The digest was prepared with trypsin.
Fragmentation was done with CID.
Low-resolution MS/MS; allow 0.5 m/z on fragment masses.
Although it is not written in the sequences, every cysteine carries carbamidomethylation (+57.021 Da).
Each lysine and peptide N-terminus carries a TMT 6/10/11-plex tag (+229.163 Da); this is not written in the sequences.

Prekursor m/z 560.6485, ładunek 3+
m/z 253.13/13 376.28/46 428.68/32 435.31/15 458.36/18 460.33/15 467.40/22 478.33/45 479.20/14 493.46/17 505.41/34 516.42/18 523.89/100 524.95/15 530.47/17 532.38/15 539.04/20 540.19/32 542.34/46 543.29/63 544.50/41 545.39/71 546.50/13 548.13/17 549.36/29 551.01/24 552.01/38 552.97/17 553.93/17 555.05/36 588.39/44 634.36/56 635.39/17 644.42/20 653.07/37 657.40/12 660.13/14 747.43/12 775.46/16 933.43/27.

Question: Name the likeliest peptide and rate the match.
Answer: TSIESWIEEK
Confidence in the match: confident, 99%
Alternative assignments: none

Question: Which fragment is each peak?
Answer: 376.28: y1 +K, 505.41: y2 +E, 253.13: y2 2+, 634.36: y3 +E, 523.89: b7 2+, 588.39: b8 2+ +E, 653.07: b9 2+ +E, 458.36: b6-H2O 2+ or y5-H2O 2+, 467.40: y5 2+ or b6 2+, 747.43: y4 or b5, 933.43: y5 or b6, 555.05: prec-H2O 3+, 635.39: y3 13C

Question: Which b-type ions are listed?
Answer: b7, b8 and b9.

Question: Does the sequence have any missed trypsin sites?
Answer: The peptide contains none.

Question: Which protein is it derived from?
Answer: Palmitoyltransferase ZDHHC6 (ZDHHC6, Q9H6R6), residues 236 to 245.

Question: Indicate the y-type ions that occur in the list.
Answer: y1, y2 and y3.